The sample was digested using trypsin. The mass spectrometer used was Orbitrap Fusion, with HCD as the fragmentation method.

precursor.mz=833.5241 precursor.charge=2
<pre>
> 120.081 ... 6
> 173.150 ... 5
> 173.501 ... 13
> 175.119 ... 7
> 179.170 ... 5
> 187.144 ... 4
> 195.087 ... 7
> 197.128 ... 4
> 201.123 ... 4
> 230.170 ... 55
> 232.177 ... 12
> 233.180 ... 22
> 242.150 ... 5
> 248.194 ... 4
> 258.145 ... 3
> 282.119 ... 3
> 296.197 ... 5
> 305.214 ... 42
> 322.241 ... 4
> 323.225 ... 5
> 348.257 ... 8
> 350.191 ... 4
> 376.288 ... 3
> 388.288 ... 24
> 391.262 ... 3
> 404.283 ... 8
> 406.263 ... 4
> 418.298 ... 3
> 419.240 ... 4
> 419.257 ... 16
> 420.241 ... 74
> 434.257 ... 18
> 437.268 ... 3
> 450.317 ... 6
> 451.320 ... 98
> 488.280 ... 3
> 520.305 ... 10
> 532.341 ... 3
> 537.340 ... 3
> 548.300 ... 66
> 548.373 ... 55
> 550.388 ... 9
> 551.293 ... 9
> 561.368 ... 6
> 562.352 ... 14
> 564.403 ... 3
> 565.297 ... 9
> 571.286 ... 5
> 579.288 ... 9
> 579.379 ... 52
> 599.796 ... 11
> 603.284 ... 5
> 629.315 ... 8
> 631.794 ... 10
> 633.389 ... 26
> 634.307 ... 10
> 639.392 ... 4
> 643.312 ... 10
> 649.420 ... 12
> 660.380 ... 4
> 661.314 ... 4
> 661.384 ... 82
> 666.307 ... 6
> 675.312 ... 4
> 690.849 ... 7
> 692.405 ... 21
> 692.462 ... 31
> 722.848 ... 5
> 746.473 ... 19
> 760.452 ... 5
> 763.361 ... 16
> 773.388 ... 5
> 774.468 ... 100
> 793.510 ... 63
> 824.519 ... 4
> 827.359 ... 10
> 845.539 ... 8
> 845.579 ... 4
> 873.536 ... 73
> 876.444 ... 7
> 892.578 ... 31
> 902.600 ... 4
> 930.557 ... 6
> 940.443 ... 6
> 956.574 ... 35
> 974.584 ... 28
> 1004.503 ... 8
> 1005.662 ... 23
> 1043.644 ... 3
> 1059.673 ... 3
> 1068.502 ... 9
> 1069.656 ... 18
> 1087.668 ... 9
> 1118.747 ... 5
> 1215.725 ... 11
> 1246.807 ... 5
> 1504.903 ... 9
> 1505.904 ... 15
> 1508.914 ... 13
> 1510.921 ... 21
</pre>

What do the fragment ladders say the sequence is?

Precursor record: m/z 833.5241 | charge 2+ | neutral mass 1665.034 Da.

The y ladder begins at 19.018 (water plus a proton) and is read from the C-terminus:
y1 451.320: +432.302 = K(+304.21)
y2 579.379: +128.059 = Q
y3 692.462: +113.083 = L/I
y4 793.510: +101.048 = T
y5 892.578: +99.068 = V
y6 1005.662: +113.084 = L/I
y7 1118.747: +113.085 = L/I
y8 1246.807: +128.060 = Q
End of the y ladder to MH+: 419.23 = D with the terminal +304.21

For the b series, read from the N-terminus and start from a proton (1.007):
b1 420.241: +419.234 = D with the terminal +304.21
b2 548.300: +128.059 = Q
b3 661.384: +113.084 = L/I
b4 774.468: +113.084 = L/I
b5 873.536: +99.068 = V
b6 974.584: +101.048 = T
b7 1087.668: +113.084 = L/I
b8 1215.725: +128.057 = Q
From the last b ion up to MH+ less water: 432.31 = K(+304.21)

Match = (tmtpro)-DQLLVTIQK(tmtpro), mass (calc.) = 1665.032 Da. Telling L from I takes more than these masses.

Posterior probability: 99%
Fragment matches: 451.32 is y1+, 579.38 is y2+, 692.46 is y3+, 793.51 is y4+, 892.58 is y5+, 1005.66 is y6+, 1118.75 is y7+, 1246.81 is y8+, 420.24 is b1+, 548.30 is b2+, 661.38 is b3+, 774.47 is b4+, 873.54 is b5+, 974.58 is b6+, 1087.67 is b7+, 1215.73 is b8+, 561.37 is y2-H2O+, 562.35 is y2-NH3+, 956.57 is b6-H2O+, 1069.66 is b7-H2O+, 520.31 is a2+, 633.39 is a3+, 746.47 is a4+, 845.54 is a5+, 1059.67 is a7+, 824.52 is precursor-H2O++, 201.12 is int(VT), 242.15 is int(QL), 305.21 is tag ion